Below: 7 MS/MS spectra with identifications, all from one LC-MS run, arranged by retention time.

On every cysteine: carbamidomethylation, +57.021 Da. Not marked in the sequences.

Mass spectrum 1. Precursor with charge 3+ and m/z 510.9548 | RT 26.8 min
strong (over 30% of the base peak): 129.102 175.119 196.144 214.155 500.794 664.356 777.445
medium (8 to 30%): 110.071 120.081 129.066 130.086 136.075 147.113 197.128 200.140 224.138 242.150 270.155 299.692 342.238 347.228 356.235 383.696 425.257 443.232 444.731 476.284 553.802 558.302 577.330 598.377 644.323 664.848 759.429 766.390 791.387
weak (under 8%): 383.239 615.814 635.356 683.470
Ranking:
1. RRPELIPEDLHR 0.90
Assigned peaks: y1 175.119, b9^2+ 553.802, y6 766.390, imm H 110.071, y3 425.257, b4^2+ 270.155, y6^2+ 383.696, b6^2+ 383.239, b5-NH3 635.356

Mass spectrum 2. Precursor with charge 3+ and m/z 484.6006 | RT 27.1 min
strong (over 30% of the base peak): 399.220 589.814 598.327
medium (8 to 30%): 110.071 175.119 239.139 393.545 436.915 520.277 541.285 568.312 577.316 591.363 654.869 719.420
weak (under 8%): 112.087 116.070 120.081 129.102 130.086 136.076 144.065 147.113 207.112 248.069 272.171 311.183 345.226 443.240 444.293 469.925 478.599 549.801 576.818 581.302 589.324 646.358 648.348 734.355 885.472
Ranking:
1. (ac)-TLPGRPTGMARPR 0.99
Assigned peaks: y11^2+ 598.327, y11-NH3^2+ 589.814, y11^3+ 399.220, y12^3+ 436.915, b2-H2O 239.139, y12^2+ 654.869, y1 175.119, y10-NH3^2+ 541.285, y11-H2O^2+ 589.324, y10^2+ 549.801, y8^2+ 443.240, internal PGR 311.183, y8 885.472, b1 144.065, precursor-H2O^3+ 478.599, y2 272.171, a1 116.070, imm R-NH3 112.087

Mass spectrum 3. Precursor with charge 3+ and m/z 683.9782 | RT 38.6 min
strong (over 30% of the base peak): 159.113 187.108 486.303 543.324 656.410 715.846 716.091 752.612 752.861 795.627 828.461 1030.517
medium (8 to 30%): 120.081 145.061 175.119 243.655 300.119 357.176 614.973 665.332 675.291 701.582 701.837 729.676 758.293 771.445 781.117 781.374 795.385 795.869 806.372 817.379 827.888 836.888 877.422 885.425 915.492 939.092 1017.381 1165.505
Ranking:
1. ERASACPLCQAELNMGSR 0.90
Assigned peaks: b6 675.291, y1 175.119, y8 877.422, y10 1165.505, b8 885.425, y7 806.372
Further peaks fit a co-eluting peptide: SVSTPSDAGSQDSGDLGPLTR, charge 3, m/z 682.99; its peaks: b2 187.108, y4 486.303, y5 543.324, y6 656.410, y8 828.461, y9 915.492, y10 1030.517

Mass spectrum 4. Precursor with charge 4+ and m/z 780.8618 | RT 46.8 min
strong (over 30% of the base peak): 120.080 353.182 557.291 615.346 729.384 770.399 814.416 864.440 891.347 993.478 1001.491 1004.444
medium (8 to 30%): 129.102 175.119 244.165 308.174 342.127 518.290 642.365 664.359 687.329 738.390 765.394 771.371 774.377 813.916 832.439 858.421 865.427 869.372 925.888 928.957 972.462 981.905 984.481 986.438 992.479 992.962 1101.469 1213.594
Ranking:
1. VDNSSLTGESEPQTRSPDFTNENPLETR 0.90
Assigned peaks: y5 615.346, y17^2+ 1001.491, imm F 120.080, y6 729.384, y5^2+ 308.174, y17-NH3^2+ 992.962, y8 972.462, b11-H2O 1101.469, y17-H2O^2+ 992.479, y7 858.421, y1 175.119, y4 518.290, b8 774.377

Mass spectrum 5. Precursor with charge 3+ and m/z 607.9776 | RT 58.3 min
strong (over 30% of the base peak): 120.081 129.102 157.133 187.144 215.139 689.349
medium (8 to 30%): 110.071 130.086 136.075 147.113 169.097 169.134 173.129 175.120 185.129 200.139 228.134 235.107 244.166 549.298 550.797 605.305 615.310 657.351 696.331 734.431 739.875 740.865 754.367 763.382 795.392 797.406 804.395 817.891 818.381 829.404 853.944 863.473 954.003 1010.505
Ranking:
1. TLETPAAQM(ox)EGFLNRK 0.99
Assigned peaks: a2 187.144, imm F 120.081, y12^2+ 689.349, y1-H2O 129.102, b2 215.139, b15-H2O^2+ 829.404, y12-CH4SO^2+ 657.351, internal LN-CO 200.139, y13^2+ 739.875, y1 147.113, y6 734.431, y10^2+ 605.305, b8-NH3 795.392, y7 863.473, y14^2+ 804.395, y8 1010.505, internal PA 169.097, y1-NH3 130.086, internal LN 228.134

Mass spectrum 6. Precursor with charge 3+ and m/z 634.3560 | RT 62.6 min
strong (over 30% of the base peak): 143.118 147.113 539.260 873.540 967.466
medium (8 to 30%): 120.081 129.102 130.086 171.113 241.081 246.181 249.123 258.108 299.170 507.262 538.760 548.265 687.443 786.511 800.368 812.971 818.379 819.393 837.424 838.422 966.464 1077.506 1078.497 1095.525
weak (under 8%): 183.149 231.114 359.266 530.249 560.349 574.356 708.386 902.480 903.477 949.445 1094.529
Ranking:
1. EFGDRVNPLSVLEAVKK 0.90
Assigned peaks: y8 873.540, y1 147.113, b7-H2O 800.368, b7 818.379, y1-H2O 129.102, y15^2+ 812.971, y1-NH3 130.086, y6 687.443, imm F 120.081, a2 249.123, y7 786.511, y5 574.356

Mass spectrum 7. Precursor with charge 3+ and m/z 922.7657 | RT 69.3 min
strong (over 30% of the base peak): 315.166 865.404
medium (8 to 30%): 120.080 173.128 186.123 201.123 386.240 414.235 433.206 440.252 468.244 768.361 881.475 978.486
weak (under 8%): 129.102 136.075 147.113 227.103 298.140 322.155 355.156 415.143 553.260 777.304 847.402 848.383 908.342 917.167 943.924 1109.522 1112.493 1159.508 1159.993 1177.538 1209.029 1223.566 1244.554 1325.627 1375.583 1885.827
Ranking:
1. SINVPEAGLPSDDFTNMLPSQNYEK 0.90
Assigned peaks: y7 865.404, b3 315.166, y8 978.486, b4 414.235, b2 201.123, a2 173.128, b9 881.475, internal PEAGL 468.244, imm F 120.080, y7^2+ 433.206, y6 768.361, a4 386.240, y1 147.113, y7-NH3 848.383, b3-NH3 298.140, y1-H2O 129.102, y9 1109.522, y10 1223.566, internal PSDD 415.143, y16 1885.827, y4 553.260, internal PE 227.103, y7-H2O 847.402, imm Y 136.075

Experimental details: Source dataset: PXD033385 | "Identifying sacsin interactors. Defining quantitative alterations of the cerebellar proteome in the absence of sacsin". Species listed for the study: Homo sapiens and Mus musculus. The study asks what sacsin, the protein lost in the neurodegenerative ataxia ARSACS, does in neurons. Endogenous sacsin was immunoprecipitated from SH-SY5Y cells differentiated into neurons, with SACS knockout cells as the negative control, to find its interactors. Label-free proteomics compared cerebella of 5-month-old Sacs knockout and wild-type mice (3 each, each injected twice). Sample conditions: strain: C57BL/6; material: cerebellum; genotype: wild type; extract: whole tissue lysate (8 M urea); method: Orbitrap Exploris 480. Cleavage enzyme: trypsin. Fragmentation was done with HCD.